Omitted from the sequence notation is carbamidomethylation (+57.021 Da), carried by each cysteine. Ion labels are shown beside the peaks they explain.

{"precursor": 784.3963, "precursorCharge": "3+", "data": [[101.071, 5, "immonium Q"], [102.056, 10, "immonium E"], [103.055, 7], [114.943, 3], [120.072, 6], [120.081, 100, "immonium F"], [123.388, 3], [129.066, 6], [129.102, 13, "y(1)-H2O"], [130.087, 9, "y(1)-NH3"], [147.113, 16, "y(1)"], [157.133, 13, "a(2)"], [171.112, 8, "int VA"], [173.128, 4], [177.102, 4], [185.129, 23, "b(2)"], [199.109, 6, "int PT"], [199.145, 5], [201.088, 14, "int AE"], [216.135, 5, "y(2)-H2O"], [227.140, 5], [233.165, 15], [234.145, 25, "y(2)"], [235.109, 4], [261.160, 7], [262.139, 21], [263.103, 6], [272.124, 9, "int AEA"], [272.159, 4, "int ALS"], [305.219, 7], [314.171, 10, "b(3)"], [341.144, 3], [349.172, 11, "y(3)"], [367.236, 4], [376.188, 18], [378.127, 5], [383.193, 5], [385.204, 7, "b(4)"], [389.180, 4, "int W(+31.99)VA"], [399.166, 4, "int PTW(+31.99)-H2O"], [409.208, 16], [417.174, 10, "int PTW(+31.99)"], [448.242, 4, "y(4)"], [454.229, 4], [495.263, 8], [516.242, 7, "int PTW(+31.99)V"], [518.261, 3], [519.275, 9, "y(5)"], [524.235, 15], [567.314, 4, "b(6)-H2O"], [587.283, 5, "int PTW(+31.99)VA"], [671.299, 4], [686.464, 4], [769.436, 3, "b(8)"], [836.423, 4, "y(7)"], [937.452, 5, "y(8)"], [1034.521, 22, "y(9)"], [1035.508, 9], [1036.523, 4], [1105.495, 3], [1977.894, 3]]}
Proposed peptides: {"IAEALSLAEQSGFPTW(+31.99)VAVDSK": "85%", "something unlisted": "15%"}
Theoretical neutral mass: 2350.1693 Da; Precursor mass error: -0.9 ppm; Intensity explained: 64%; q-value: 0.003; Protein: Small ribosomal subunit protein uS4 (rpsD, Q0K644); Position in protein: 156-177; Precursor neutral mass: 2350.167 Da; Residues the ladder does not order: I1-A2, L5-A8, E9-F13, W16-V17

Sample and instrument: The sample derives from Cupriavidus necator H16. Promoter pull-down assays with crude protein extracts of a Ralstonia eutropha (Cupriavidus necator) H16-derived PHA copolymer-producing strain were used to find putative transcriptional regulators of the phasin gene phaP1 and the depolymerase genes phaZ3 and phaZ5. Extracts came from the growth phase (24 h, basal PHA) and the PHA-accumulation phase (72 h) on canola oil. The peptides come from proteins digested with trypsin. MS instrument: Q Exactive HF. Fragments with a clear isotope pattern were recalculated as singly charged ions.